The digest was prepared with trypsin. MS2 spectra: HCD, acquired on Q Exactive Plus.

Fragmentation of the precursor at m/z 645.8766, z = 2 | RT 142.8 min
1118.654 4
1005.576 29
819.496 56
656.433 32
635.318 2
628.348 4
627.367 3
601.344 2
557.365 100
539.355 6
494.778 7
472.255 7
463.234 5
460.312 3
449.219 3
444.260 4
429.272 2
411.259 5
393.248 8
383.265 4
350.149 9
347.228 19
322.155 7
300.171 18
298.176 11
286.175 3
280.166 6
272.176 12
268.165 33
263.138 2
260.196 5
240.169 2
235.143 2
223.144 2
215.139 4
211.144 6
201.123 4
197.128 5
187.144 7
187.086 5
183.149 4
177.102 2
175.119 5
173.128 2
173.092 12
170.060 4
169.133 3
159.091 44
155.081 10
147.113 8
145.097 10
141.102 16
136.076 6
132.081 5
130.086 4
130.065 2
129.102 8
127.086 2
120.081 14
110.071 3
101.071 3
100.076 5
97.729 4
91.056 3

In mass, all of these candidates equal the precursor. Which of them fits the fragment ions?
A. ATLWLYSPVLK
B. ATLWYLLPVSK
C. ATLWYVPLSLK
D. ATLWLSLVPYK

Which one? C, ATLWYVPLSLK. Compare the matched b and y ions: 9 for A, 10 for B, 13 for C and 7 for D.

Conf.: very high
Peak identities: y1 = 147.113, y2 = 260.196, y3 = 347.228, y4 = 460.312, y5 = 557.365, y6 = 656.433, y7 = 819.496, y8 = 1005.576, y9 = 1118.654, b2 = 173.092, b3 = 286.175, b4 = 472.255, b5 = 635.318, y1-H2O = 129.102, y1-NH3 = 130.086, y5-H2O = 539.355, y8-NH3++ = 494.778, b2-H2O = 155.081, b3-H2O = 268.165, a2 = 145.097, a4 = 444.260, int. VP-CO = 169.133, int. LS-CO = 173.128, int. PL-CO = 183.149, int. TL-CO = 187.144, int. VP = 197.128, int. LS = 201.123, int. PL = 211.144, int. TL = 215.139, int. YV-CO = 235.143, int. YV = 263.138, int. LW-CO = 272.176, int. PLS-H2O = 280.166, int. PLS = 298.176, int. LW = 300.171, int. WY-CO = 322.155, int. WY = 350.149, int. PLSL = 411.259, int. WYV = 449.219, int. LWY = 463.234, immonium Y = 136.076, immonium W = 159.091